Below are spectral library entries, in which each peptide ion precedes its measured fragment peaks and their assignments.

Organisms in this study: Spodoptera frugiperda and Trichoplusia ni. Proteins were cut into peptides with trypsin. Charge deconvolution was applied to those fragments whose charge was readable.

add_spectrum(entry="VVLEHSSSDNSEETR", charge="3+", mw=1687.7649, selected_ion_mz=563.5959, MZ=[135.896, 147.113, 167.055, 171.150, 178.047, 199.144, 268.186, 276.166, 405.000, 405.211, 476.011, 534.251, 621.281, 1024.424, 1094.737, 1111.453, 1248.515, 1490.641], height=[8, 10, 12, 100, 8, 37, 10, 21, 13, 18, 15, 24, 19, 19, 14, 46, 54, 62], ann=["", "", "", "a2+", "", "b2+", "", "y2+", "", "y3+", "", "y4+", "y5+", "y9+", "", "y10+", "y11+", "y13+"])
Estimated confidence: confident

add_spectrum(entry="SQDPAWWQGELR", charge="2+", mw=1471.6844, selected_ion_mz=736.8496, MZ=[136.075, 159.092, 169.097, 178.211, 181.061, 199.071, 216.097, 244.093, 284.124, 288.204, 299.134, 308.005, 314.101, 331.126, 458.172, 474.268, 490.064, 602.329, 788.406, 900.489, 901.505, 902.487, 974.484, 1045.524, 1131.586, 1142.574, 1257.607], height=[3, 4, 4, 10, 4, 3, 17, 3, 3, 5, 3, 3, 4, 14, 4, 11, 3, 13, 43, 4, 5, 4, 36, 20, 5, 100, 32], ann=["", "immonium W", "int(PA)", "", "", "b2-NH3+", "b2+", "int(QD)", "int(DPA)", "y2+", "", "", "b3-NH3+", "b3+", "", "y4+", "", "y5+", "y6+", "", "", "", "y7+", "y8+", "", "y9+", "y10+"])
Estimated confidence: confident

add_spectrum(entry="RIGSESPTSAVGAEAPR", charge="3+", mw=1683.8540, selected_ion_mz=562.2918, MZ=[171.113, 175.118, 178.235, 181.096, 199.107, 250.119, 255.145, 272.172, 343.210, 427.213, 472.252, 475.001, 530.793, 543.289, 600.311, 612.309, 630.321, 699.379, 709.355, 727.366, 770.412, 782.407, 800.430, 810.412, 828.423, 857.451, 858.441, 879.432, 897.444, 915.452, 922.469, 950.477, 958.498, 968.481, 986.492, 1057.561, 1085.546, 1142.598, 1295.578], height=[3, 1, 2, 2, 2, 5, 6, 4, 11, 2, 11, 1, 2, 22, 100, 10, 32, 35, 1, 1, 10, 3, 2, 11, 11, 11, 5, 26, 29, 10, 4, 7, 16, 17, 41, 2, 1, 1, 4], ann=["int(IG)", "y1+", "", "int(PT-H2O)", "int(PT)", "", "y2-NH3+", "y2+", "y3+", "", "y4+", "", "", "b5+", "y6+", "b6-H2O+", "b6+", "y7+", "", "b7+", "y8+", "", "a8+", "b8-H2O+", "b8+", "y9+", "", "", "b9-H2O+", "b9+", "", "", "y10+", "b10-H2O+", "b10+", "", "", "", ""])
Estimated confidence: confident